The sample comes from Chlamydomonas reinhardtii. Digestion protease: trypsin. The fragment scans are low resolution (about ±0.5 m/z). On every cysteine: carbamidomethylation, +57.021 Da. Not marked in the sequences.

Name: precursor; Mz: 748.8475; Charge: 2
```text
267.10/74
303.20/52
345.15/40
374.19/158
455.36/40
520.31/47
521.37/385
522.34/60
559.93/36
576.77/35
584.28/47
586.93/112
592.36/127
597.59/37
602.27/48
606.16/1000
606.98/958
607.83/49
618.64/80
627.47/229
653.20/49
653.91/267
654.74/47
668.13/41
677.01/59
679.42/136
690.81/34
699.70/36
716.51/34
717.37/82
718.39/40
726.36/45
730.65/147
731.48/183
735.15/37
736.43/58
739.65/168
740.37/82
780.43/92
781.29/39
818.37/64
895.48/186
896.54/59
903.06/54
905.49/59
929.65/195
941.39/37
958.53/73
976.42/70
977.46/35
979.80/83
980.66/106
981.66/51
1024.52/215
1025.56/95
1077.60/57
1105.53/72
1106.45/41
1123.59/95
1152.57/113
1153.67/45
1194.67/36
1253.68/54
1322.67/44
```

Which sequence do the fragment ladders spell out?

The precursor m/z of 748.8475 at charge 2+ translates to a neutral mass of 1495.680 Da.

y series (read from the C-terminus; start 19.018, water plus a proton):
y2 303.20: +284.18 = a gap that may be F + H, or H + M(+15.99), or K/Q + R (this step gives no order)
y3 374.19: +70.99 = A
y4 521.37: +147.18 = F
y5 592.36: +70.99 = A
y6 679.42: +87.06 = S
y7 780.43: +101.01 = T
y8 895.48: +115.05 = D
y9 1024.52: +129.04 = E
y10 1152.57: +128.05 = K/Q
y11 1253.68: +101.11 = T
Whole peptide (MH+) minus the last y ion: 243.01 = a gap that may be D + K/Q, or E + N, or G + W, or R + S (this step gives no order)

Starting from a proton (1.007), the b series reads from the N-terminus:
b? 345.15: +344.14 = an unassigned stretch
b? 602.27: +257.12 = a gap that may be A + W, or C(+57.02) + P, or E + K/Q, or R + T (this step gives no order)
b? 717.37: +115.10 = D
b? 818.37: +101.00 = T
b? 905.49: +87.12 = S
b? 976.42: +70.93 = A
b? 1123.59: +147.17 = F
b? 1194.67: +71.08 = A
b? 1322.67: +128.00 = K/Q
Remaining mass between the last b ion and MH+ - H2O: 156.01 = R

These singly charged ions give only part of the sequence: [gap 243.01]T(K/Q)EDTSAFA(K/Q)R.

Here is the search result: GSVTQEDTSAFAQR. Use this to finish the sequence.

243.01 Da is GSV, whose residues add up to 243.122.
The peptide's calculated mass is 1495.690 Da.

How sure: confident, 99%
Peak annotations: 303.20 y2+ | 345.15 b4+ | 374.19 y3+ | 455.36 b5-H2O+ | 521.37 y4+ | 522.34 y4+ iso1 | 584.28 b6-H2O+ | 592.36 y5+ | 602.27 b6+ | 627.47 y11++ | 677.01 y12++ | 679.42 y6+ | 717.37 b7+ | 718.39 b7+ iso1 | 739.65 parent-H2O++ | 780.43 y7+ | 781.29 y7+ iso1 | 818.37 b8+ | 895.48 y8+ | 896.54 y8+ iso1 | 905.49 b9+ | 958.53 b10-H2O+ | 976.42 b10+ | 977.46 b10+ iso1 | 1024.52 y9+ | 1025.56 y9+ iso1 | 1105.53 b11-H2O+ | 1123.59 b11+ | 1152.57 y10+ | 1153.67 y10+ iso1 | 1194.67 b12+ | 1253.68 y11+ | 1322.67 b13+